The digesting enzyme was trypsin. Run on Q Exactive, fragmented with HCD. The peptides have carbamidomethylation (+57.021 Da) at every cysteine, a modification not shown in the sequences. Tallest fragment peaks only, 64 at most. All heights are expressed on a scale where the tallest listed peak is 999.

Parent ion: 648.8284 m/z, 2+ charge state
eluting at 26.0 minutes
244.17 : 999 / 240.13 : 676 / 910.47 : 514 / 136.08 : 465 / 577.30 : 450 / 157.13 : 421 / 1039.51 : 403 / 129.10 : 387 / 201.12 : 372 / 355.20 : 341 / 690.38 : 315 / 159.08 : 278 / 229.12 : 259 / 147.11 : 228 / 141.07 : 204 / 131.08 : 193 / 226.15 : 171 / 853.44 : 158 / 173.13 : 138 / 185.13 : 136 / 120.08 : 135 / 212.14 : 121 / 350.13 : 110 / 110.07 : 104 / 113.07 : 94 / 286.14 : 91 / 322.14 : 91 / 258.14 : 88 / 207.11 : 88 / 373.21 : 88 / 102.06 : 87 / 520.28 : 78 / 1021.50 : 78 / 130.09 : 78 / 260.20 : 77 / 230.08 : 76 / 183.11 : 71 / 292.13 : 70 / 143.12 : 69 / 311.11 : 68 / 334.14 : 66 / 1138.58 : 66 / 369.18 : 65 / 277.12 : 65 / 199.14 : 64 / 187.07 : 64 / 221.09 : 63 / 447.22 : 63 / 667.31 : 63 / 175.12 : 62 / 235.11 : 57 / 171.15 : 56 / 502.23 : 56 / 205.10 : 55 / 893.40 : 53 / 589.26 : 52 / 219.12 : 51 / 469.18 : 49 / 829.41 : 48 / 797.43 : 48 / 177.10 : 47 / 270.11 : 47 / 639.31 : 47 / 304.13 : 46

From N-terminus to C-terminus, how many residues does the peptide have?
It has 12 residues.

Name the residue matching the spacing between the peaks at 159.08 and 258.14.
Here the gap is 99.06, a match for valine (V) with its residue mass of 99.07.

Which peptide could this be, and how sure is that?
GTVEGYIGFEPK (99%)

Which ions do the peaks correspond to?
102.06: imm E; 120.08: imm F; 129.10: y1-H2O; 130.09: y1-NH3; 131.08: a2; 136.08: imm Y; 141.07: b2-H2O; 147.11: y1; 159.08: b2; 173.13: int TV-CO; 177.10: int GF-CO; 183.11: int TV-H2O; 187.07: int EG; 201.12: int TV; 205.10: int GF; 221.09: int GY; 226.15: y2-H2O; 229.12: int VE; 240.13: b3-H2O; 244.17: y2; 258.14: b3; 277.12: int FE; 286.14: int VEG; 334.14: int GFE; 350.13: int EGY; 355.20: y3-H2O; 369.18: b4-H2O; 373.21: y3; 447.22: y8-NH3++; 520.28: y4; 577.30: y5; 589.26: b6-H2O; 690.38: y6; 853.44: y7; 910.47: y8; 1021.50: y9-H2O; 1039.51: y9; 1138.58: y10

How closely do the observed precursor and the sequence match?
m/z (calc) = 648.8272; error = +1.9 ppm.

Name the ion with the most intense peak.
Ion: y2. m/z: 244.17. Corresponds to the last 2 residues (PK), charge 1+.

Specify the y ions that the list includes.
y1, y2, y3, y4, y5, y6, y7, y8, y9 and y10.